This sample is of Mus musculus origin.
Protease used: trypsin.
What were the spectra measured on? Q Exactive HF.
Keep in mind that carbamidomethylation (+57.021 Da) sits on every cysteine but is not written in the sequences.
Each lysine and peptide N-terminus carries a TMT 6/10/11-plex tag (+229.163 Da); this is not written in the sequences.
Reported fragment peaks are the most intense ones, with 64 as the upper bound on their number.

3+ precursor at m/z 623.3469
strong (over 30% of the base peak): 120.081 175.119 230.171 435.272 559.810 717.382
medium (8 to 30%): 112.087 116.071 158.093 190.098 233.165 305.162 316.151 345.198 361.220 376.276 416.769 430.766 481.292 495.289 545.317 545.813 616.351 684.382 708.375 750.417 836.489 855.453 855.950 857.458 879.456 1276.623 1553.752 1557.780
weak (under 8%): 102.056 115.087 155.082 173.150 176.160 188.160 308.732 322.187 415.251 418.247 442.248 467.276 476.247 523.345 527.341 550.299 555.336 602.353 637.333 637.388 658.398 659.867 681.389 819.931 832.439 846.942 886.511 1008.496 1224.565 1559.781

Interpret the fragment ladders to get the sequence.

Precursor m/z 623.3469 at 3+ works out to 1867.019 Da neutral mass.

y series, C-terminal end first, starting from the mass of water plus a proton (19.018):
y1 175.119: +156.101 = R
y2 322.187: +147.068 = F
y3 435.272: +113.085 = L/I
y4 550.299: +115.027 = D
y5 637.333: +87.034 = S
y6 750.417: +113.084 = L/I
y7 879.456: +129.039 = E
y8 1008.496: +129.040 = E
y10 1224.565: +216.069 = perhaps D + T, or E + S (order unknown)
Going from the last y ion to the whole peptide (MH+): 643.46 = perhaps G + K(+229.16), after taking off the terminal +229.16 (order unknown)

Partial sequence: (643.46 Da)(216.069 Da)EELSDLFR. Read L as L or I.

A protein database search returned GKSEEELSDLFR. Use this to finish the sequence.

643.46 Da is [+229.1629]-GK[+229.1629], whose residues add up to 643.442.
216.069 Da is SE, whose residues add up to 216.075.
The peptide's calculated mass is 1867.009 Da.

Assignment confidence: 0.99
Fragment ions: b9²⁺ (717.382), y1 (175.119), y3 (435.272), intact tag (230.171), imm F (120.081), b6²⁺ (559.810), b5²⁺ (495.289), y1-NH3 (158.093), y2-NH3 (305.162), b4²⁺ (430.766), y6 (750.417), b7²⁺ (616.351), b9-H2O²⁺ (708.375), imm R-NH3 (112.087), y7 (879.456), int LSD (316.151), imm E (102.056), b8²⁺ (659.867), y10 (1224.565), y8 (1008.496), y5 (637.333), y2 (322.187), y4 (550.299), y3-NH3 (418.247)